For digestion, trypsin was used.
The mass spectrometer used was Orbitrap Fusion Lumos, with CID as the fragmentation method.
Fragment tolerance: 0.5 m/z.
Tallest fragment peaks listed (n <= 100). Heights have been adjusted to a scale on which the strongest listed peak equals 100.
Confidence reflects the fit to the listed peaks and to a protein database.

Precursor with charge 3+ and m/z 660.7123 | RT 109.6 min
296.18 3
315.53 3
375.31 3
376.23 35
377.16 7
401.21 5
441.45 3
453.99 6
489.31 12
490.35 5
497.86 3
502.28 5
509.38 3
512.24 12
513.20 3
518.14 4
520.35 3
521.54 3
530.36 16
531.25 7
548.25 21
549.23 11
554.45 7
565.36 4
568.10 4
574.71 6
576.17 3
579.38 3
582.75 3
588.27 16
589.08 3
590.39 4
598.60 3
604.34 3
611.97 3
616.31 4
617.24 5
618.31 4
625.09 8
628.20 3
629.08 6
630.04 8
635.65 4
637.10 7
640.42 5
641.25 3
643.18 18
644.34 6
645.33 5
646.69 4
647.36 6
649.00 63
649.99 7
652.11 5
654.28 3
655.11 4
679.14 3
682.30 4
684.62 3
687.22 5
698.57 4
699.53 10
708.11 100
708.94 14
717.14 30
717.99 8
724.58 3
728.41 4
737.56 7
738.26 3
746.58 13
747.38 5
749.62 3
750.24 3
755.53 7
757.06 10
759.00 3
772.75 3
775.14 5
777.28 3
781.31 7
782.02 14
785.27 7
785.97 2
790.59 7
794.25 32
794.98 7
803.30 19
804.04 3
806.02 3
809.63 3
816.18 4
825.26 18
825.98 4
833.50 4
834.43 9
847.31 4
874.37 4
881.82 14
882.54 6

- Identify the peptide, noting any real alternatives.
    VTLSFPSTLQTGTGTLK(+229.16) | 0.99

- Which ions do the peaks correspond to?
  708.11 = y12-H2O²⁺; 376.23 = y1; 794.25 = b16-H2O²⁺; 717.14 = y12²⁺; 548.25 = b5; 803.30 = b16²⁺; 530.36 = b5-H2O; 588.27 = b11²⁺; 746.58 = b15²⁺; 489.31 = y2; 834.43 = y14²⁺; 625.09 = y10²⁺; 377.16 = y1 iso1; 531.25 = b5-H2O iso1; 647.36 = y4; 490.35 = y2 iso1; 401.21 = b4; 590.39 = y3; 833.50 = b8